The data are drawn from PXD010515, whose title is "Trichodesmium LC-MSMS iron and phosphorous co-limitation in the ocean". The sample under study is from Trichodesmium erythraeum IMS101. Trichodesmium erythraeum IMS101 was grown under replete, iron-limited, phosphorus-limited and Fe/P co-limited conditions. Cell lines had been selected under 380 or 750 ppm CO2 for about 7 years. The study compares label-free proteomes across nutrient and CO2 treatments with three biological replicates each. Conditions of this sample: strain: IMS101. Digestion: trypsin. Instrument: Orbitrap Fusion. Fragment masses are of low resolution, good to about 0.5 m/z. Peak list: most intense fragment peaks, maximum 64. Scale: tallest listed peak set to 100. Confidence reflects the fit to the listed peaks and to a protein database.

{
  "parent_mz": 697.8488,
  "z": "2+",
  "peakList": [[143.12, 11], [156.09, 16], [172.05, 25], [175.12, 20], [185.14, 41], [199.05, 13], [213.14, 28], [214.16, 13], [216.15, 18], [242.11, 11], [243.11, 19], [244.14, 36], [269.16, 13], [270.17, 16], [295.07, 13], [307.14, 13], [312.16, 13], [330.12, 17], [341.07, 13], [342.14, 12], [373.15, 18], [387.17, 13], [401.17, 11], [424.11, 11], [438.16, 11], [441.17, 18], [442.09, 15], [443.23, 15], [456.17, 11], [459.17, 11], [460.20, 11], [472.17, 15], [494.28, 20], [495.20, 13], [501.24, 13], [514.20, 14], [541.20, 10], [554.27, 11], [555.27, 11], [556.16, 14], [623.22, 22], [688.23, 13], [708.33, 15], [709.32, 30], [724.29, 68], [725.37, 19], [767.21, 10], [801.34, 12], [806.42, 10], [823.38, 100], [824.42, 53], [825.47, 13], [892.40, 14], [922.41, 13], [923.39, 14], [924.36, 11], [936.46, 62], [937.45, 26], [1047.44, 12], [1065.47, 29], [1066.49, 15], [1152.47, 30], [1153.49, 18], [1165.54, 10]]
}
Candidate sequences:
1) GNASEIVTEFATR - very strong
Precursor error: -0.5 ppm
Backbone bonds with an ion: 9 of 12
Source protein: Acetolactate synthase, large subunit (Tery_1928, Q113Z1)
Order not shown by the fragments: G1-N2, F10-T12
Marked peaks: y7+ (823.38) | y6+ (724.29) | y8+ (936.46) | y7+ isotope (824.42) | y10+ (1152.47) | y9+ (1065.47) | y8+ isotope (937.45) | b2+ (172.05) | y5+ (623.22) | y1+ (175.12) | y4+ (494.28) | b3+ (243.11) | y6+ isotope (725.37) | b5-H2O+ (441.17) | y10+ isotope (1153.49) | b4+ (330.12) | y9+ isotope (1066.49) | b4-H2O+ (312.16) | b6-H2O+ (554.27) | b5+ (459.17)